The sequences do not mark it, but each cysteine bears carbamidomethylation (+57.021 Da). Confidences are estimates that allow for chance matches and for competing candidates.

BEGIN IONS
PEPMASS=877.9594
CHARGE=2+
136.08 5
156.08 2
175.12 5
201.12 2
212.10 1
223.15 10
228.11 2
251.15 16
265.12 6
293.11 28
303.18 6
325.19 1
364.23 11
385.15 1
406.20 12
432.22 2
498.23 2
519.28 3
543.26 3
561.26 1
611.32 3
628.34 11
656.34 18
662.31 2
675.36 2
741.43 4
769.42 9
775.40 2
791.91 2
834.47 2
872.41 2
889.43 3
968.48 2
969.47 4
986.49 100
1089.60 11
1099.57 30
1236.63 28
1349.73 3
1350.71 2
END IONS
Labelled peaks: 175.12 -> y1, 303.18 -> y2, 432.22 -> y3, 561.26 -> y4, 662.31 -> y5, 775.40 -> y6, 889.43 -> y7, 986.49 -> y8, 1099.57 -> y9, 1236.63 -> y10, 675.36 -> y11++, 293.11 -> b2, 406.20 -> b3, 519.28 -> b4, 656.34 -> b5, 769.42 -> b6, 543.26 -> y4-H2O, 872.41 -> y7-NH3, 968.48 -> y8-H2O, 969.47 -> y8-NH3, 265.12 -> a2, 628.34 -> a5, 741.43 -> a6, 212.10 -> int. PN, 223.15 -> int. LH-CO, 251.15 -> int. LH, 325.19 -> int. LPN, 364.23 -> int. ILH, 136.08 -> Imm-Y
Proposed sequence: YEILHLPNLTEEQR
Estimated confidence: confident
Alternatives: none close
Modifications: none
Intensity explained: 91%
From protein: Immunoglobulin G-binding protein A (spa, P38507)
Position in protein: 283-296
Organism: Staphylococcus aureus
Peptide ends: one end was not made by the enzyme
Stretches of unproven order: Y1-E2

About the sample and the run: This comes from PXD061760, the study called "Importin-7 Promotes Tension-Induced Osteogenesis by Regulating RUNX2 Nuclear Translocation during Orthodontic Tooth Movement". The sample originates from Rattus norvegicus. Conditions of this sample: material: bone marrow mesenchymal stem cells (lysate); pull-down: anti-IPO7 antibody; extract: immunoprecipitate. Digestion was done with trypsin. Spectra from Q Exactive. Where isotope peaks gave a fragment's charge, it was converted to its singly charged m/z.